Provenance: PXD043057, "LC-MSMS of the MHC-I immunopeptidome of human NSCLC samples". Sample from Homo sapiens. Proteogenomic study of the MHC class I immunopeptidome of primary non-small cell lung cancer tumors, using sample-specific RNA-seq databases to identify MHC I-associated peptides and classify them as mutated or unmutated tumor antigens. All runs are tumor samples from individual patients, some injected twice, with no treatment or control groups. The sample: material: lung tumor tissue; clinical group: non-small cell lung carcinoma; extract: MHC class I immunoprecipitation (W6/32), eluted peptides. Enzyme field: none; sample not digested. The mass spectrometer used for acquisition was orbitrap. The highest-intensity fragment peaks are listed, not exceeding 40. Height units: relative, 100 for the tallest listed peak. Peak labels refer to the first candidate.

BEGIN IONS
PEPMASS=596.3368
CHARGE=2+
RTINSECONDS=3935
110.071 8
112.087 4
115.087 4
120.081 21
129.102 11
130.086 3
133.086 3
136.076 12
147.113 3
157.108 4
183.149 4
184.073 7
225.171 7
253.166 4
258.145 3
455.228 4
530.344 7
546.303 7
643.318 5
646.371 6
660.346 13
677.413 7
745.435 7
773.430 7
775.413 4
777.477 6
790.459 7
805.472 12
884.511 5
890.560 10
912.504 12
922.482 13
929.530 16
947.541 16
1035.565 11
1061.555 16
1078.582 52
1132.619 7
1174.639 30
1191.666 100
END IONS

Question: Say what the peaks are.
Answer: 646.371 y(5) | 775.413 y(6) | 922.482 y(7) | 1035.565 y(8) | 546.303 b(4) | 660.346 b(5) | 773.430 b(6) | 929.530 b(7) | 253.166 b(2)-NH3 | 643.318 b(5)-NH3 | 912.504 b(7)-NH3 | 745.435 a(6) | 1191.666 p | 112.087 Imm-R-NH3 | 120.081 Imm-F

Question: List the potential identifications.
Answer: RLFENLRML
Probability correct: 99%
Runners-up: none found

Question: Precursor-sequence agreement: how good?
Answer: The mass error is -0.3 ppm, as the calculated m/z is 596.3370.

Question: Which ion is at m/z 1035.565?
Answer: That peak, m/z 1035.565, is y(8): the last 8 residues (LFENLRML), charge 1+.